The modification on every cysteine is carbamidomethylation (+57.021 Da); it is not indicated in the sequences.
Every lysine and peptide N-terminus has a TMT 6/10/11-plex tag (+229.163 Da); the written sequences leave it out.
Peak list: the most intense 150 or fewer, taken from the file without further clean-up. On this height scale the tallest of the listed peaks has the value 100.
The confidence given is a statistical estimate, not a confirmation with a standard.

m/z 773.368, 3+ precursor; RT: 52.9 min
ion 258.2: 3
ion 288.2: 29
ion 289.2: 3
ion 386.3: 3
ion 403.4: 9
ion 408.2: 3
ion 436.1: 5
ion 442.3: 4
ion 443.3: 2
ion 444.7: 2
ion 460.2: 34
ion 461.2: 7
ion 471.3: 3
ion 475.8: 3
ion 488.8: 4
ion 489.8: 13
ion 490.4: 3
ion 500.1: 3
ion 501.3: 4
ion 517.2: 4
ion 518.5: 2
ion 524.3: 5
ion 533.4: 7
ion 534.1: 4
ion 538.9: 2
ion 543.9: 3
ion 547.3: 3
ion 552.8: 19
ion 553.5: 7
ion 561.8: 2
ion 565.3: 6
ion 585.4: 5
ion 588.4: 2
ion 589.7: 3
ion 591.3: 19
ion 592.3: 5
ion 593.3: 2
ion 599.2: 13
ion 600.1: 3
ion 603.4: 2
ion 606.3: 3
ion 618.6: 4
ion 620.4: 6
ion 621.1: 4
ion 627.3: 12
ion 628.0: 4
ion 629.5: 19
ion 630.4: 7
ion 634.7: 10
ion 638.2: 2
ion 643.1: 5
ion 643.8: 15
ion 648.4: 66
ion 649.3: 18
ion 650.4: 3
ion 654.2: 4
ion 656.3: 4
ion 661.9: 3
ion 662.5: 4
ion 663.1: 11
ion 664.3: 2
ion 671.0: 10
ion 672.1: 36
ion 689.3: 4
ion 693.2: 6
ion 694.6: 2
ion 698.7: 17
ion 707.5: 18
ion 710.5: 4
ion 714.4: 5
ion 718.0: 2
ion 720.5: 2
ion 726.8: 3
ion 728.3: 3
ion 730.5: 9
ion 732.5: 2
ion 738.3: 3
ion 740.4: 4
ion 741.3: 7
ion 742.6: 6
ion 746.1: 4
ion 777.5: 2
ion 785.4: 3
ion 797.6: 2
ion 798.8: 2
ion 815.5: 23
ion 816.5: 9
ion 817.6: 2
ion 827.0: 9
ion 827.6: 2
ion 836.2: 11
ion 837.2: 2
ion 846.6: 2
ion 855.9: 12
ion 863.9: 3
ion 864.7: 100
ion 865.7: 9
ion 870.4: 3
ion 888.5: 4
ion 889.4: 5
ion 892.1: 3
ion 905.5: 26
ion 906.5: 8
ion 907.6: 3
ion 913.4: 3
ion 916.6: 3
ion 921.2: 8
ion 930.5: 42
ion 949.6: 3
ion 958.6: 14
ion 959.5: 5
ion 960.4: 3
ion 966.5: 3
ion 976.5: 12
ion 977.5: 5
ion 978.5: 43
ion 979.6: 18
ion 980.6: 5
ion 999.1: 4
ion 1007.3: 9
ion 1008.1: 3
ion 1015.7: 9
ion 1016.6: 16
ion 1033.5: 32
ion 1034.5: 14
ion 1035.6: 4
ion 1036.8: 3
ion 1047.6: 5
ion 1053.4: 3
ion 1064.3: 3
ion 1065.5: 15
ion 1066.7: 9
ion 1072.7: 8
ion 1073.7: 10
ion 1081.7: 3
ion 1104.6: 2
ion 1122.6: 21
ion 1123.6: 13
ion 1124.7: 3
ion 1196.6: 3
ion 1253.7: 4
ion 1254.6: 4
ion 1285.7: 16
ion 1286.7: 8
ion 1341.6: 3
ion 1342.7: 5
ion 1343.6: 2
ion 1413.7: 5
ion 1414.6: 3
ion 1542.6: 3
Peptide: LGTQEGYSGYGAEQGMGDLR
Confidence: 99%
Mods: only the fixed ones; Molecular formula: C95[13C]4H153N26[15N]O35S; Intensity explained: 61%; Backbone bonds with an ion: 15 of 19; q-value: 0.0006; Source protein: Aminotransferase class I/classII large domain-containing protein (PECAL_4P15260, A0A8J2SWJ6); Protein positions: 79-98; Observed mass: 2317.082 Da; Order taken from the database: L1-T3, E5-G6, E13-Q14
Ion assignments: y2 288.2; y3 403.4; y4-H2O 442.3; y4 460.2; y4 13C 461.2; b7^2+ 489.8; b3 501.3; y5 591.3; y5 13C 592.3; y11^2+ 599.2; y12^2+ 627.3; b4 629.5; b10^2+ 643.8; y6 648.4; y6 13C 649.3; y13^2+ 671.0; b11^2+ 672.1; b12^2+ 707.5; a5 730.5; b6 815.5; b6 13C 816.5; b14-H2O^2+ 827.0; b15^2+ 864.7; y8 905.5; y8 13C 906.5; b17^2+ 958.6; y9 976.5; y9 13C 977.5; b7 978.5; b7 13C 979.6; y10 1033.5; y10 13C 1034.5; b8-H2O 1047.6; b8 1065.5; b8 13C 1066.7; b19^2+ 1072.7; b9-H2O 1104.6; b9 1122.6; b9 13C 1123.6; y11 1196.6; y12 1253.7; y12 13C 1254.6; b10 1285.7; b10 13C 1286.7; b11 1342.7; b11 13C 1343.6; b12 1413.7; b12 13C 1414.6

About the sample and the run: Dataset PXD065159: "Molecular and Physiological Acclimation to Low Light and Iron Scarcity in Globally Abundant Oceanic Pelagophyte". Sample source (organism): Pelagomonas calceolata. Sample details: strain: CCMP1756; material: cells; medium: Aquil synthetic seawater; mixed conditions: iron replete, deplete and resupply at high and low light, day and night, plus pooled reference; fraction: 4. The digest was prepared with trypsin. Instrument used: LTQ Orbitrap Velos. Fragmentation used: CID. Expect fragment mass errors of up to 0.5 m/z.